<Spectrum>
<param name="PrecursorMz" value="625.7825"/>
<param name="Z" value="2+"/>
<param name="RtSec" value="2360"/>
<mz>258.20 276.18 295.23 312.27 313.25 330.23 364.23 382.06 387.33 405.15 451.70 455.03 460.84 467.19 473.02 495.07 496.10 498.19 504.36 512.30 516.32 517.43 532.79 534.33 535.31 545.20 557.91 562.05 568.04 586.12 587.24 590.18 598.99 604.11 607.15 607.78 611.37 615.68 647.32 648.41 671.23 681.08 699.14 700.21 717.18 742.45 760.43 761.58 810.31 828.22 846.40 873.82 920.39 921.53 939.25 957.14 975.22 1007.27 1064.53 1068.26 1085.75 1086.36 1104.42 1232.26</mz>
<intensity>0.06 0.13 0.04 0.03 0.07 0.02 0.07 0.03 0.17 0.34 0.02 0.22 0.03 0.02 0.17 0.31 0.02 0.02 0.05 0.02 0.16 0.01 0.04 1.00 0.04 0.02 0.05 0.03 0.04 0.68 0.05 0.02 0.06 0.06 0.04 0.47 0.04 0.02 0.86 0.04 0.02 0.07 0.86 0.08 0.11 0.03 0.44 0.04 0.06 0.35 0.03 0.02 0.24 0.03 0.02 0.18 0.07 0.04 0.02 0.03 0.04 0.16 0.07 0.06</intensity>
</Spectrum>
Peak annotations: 276.18 is y2 | 405.15 is y3 | 534.33 is y4 | 647.32 is y5 | 760.43 is y6 | 920.39 is y7 | 460.84 is y7(2+) | 504.36 is y8(2+) | 1064.53 is y9 | 532.79 is y9(2+) | 604.11 is b6 | 717.18 is b7 | 846.40 is b8 | 258.20 is y2-H2O | 516.32 is y4-H2O | 742.45 is y6-H2O | 473.02 is b5-H2O | 586.12 is b6-H2O | 1086.36 is b10-H2O | 517.43 is y4-H2O iso1 | 535.31 is y4 iso1 | 587.24 is b6-H2O iso1 | 648.41 is y5 iso1 | 761.58 is y6 iso1 | 921.53 is y7 iso1
Call: EGGSC[Carbamidomethyl]LLEEEK
Confidence: high
Mods: carbamidomethylation on C5
Monoisotopic mass: 1249.5496 Da
Error: +0.7 ppm
From protein: Uncharacterized protein (NCL1_48740, A0A8X6TC39)
Protein positions: 91-101
Measured neutral mass: 1249.550 Da

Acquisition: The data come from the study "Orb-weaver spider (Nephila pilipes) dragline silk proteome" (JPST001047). Derived from Nephila pilipes. The peptides result from digestion with trypsin. Measurements were performed with LTQ Orbitrap as the instrument. The fragment scans are low resolution (about ±0.5 m/z).